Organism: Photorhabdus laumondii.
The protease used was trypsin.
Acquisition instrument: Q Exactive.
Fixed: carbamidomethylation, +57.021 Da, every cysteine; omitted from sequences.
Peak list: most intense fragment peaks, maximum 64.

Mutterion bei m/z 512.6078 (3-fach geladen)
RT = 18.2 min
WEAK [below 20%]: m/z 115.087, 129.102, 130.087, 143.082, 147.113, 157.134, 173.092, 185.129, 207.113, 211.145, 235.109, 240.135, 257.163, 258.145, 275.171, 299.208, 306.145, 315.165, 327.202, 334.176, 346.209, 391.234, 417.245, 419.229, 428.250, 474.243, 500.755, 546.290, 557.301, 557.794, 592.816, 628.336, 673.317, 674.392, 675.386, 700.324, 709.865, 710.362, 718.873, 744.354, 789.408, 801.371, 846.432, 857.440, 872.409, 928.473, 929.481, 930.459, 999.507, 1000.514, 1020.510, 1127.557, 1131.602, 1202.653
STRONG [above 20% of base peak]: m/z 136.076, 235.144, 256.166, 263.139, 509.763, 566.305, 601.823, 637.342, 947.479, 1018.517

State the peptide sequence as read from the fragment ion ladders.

For the precursor at m/z 512.6078 in charge state 3+, the neutral mass is 1534.802 Da.

y fragments, read from the C-terminus, starting with one water and one proton (19.018):
y1 147.113: +128.095 = K
y2 275.171: +128.058 = Q
y3 346.209: +71.038 = A
y4 417.245: +71.036 = A
y5 546.290: +129.045 = E
y7 789.408: +243.118 = a gap consistent with D + K, or G + W, or R + S
y8 846.432: +57.024 = G
y9 947.479: +101.047 = T
y10 1018.517: +71.038 = A
y11 1131.602: +113.085 = L/I
Last y -> MH+ (whole peptide): 404.21 = unidentified residues

Take a proton (1.007) as the start and read the b series from the N-terminus:
b2 263.139: +262.132 = a gap consistent with V + Y
b3 334.176: +71.037 = A

From b 334.176, y 1131.602 and the neutral mass: 71.04 = A

From these steps alone: [262.132 Da]AALATG[243.118 Da]EAAQK. Each L may be isoleucine.

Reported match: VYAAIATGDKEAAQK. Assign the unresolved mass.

The gap of 262.132 is VY, calculated 262.132.
The gap of 243.118 is DK, calculated 243.122.
Calculated mass 1534.799 Da; observed 1534.802 Da.

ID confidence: near certain
Peak labels: y1 (147.113), y2 (275.171), y3 (346.209), y4 (417.245), y5 (546.290), y7 (789.408), y8 (846.432), y9 (947.479), y9^2+ (474.243), y10 (1018.517), y10^2+ (509.763), y11 (1131.602), y11^2+ (566.305), y12^2+ (601.823), y13^2+ (637.342), y14^2+ (718.873), b2 (263.139), b3 (334.176), y1-18 (129.102), y1-17 (130.087), y2-18 (257.163), y2-17 (258.145), y9-17 (930.459), y10-18 (1000.514), y10-18^2+ (500.755), y11-18^2+ (557.301), y11-17^2+ (557.794), y12-18^2+ (592.816), y13-18^2+ (628.336), y14-18^2+ (709.865), y14-17^2+ (710.362), a2 (235.144), int AA-28 (115.087), int AA (143.082), int AI-28 (157.134), int AT (173.092), int AI (185.129), int YA-28 (207.113), int YA (235.109), int AAI (256.166), int YAA (306.145), int AAIA (327.202), int YAAI (419.229), Imm-Y (136.076)